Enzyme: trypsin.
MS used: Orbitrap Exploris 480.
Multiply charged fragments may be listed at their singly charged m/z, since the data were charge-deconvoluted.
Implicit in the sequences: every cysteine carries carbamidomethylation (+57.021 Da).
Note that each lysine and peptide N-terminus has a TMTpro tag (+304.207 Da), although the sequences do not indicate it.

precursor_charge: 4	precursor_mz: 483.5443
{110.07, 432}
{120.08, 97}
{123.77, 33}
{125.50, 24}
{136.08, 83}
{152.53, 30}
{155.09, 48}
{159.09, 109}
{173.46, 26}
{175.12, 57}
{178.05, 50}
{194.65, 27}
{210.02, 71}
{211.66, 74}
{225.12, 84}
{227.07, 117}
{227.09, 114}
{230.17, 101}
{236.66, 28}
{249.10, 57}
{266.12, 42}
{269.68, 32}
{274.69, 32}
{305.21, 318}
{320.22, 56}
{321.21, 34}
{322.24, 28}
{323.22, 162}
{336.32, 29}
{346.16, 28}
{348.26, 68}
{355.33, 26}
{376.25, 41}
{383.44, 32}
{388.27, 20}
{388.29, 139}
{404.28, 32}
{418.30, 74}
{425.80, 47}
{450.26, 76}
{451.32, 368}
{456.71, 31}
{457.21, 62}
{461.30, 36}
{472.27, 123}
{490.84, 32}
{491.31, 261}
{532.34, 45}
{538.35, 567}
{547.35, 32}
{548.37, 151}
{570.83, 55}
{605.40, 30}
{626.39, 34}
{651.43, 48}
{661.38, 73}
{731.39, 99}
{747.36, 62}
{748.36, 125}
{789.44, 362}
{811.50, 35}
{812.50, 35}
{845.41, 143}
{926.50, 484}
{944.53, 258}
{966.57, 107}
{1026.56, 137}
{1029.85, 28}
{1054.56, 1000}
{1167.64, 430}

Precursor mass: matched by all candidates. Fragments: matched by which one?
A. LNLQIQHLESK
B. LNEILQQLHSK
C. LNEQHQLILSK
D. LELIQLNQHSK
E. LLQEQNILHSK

Which one? C, LNEQHQLILSK. Matches (b and y ions) = 5 for A, 6 for B, 11 for C, 4 for D and 4 for E.

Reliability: 0.99
Assigned peaks: Imm-H (110.07), int QH (266.12), y2^2 (269.68), tag ion (305.21), b1 (418.30), y1 (451.32), b2 (532.34), y2 (538.35), y3 (651.43), b3 (661.38), b4 (789.44), b5 (926.50), a6 (1026.56), b6 (1054.56), b7 (1167.64)